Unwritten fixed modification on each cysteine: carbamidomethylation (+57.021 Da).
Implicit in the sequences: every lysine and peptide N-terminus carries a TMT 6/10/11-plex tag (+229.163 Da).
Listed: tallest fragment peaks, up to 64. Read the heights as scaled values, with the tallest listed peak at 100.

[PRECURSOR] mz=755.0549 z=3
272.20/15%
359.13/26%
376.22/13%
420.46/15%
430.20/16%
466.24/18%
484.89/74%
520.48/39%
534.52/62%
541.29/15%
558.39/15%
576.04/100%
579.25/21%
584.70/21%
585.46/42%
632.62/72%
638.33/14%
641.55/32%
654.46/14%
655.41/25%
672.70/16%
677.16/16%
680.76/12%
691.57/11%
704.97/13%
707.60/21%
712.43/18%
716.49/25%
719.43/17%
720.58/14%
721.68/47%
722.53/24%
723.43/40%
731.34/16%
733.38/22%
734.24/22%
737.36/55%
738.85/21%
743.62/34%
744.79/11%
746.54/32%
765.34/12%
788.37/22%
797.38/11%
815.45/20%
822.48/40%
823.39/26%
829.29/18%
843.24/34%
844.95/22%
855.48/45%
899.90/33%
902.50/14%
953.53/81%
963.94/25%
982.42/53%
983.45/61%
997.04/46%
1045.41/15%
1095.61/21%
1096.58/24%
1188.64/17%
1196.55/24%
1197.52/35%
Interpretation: SSHLGQEVTLCGWIQYR 99%
Mods: only the fixed ones; Molecular formula: C97[13C]4H156N27[15N]O29S; Calculated mass: 2262.1418 Da; Mass error: +0.5 ppm; Share of listed intensity explained: 39%; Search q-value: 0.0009; Order taken from the database: S1-H3, G5-Q6
Peak identities:
y3 +QYR 466.24
y4 +I 579.25
y5 +W 765.34
y6 +G 822.48
y7 +C 982.42
y8 +L 1095.61
y9 +T 1196.55
b3 +SSH 541.29
b4 +L 654.46
b6(2+) +GQ 420.46
b7(2+) +E 484.89
b8(2+) +V 534.52
b9(2+) +T 584.70
b10(2+) +L 641.55
b11(2+) +C 721.68
b13(2+) +GW 843.24
b14(2+) +I 899.90
b15(2+) +Q 963.94
b16(2+) +Y 1045.41
b9-H2O(2+) 576.04
a2 376.22
y6 isotope 823.39

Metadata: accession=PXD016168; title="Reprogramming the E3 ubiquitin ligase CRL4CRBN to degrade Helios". The material is from Homo sapiens. The sample: run type: fraction series; strain: Jurkat; material: cells; health: T-cell acute lymphoblastic leukemia cell line; time: 4 hours; tmt channels: vehicle (DMSO) x3, ALV1 1 µM, ALV2 1 µM; fraction: 2. Digestion enzyme: trypsin. Acquisition details: instrument Orbitrap Fusion Lumos, fragmentation CID. Fragment tolerance: 0.5 m/z.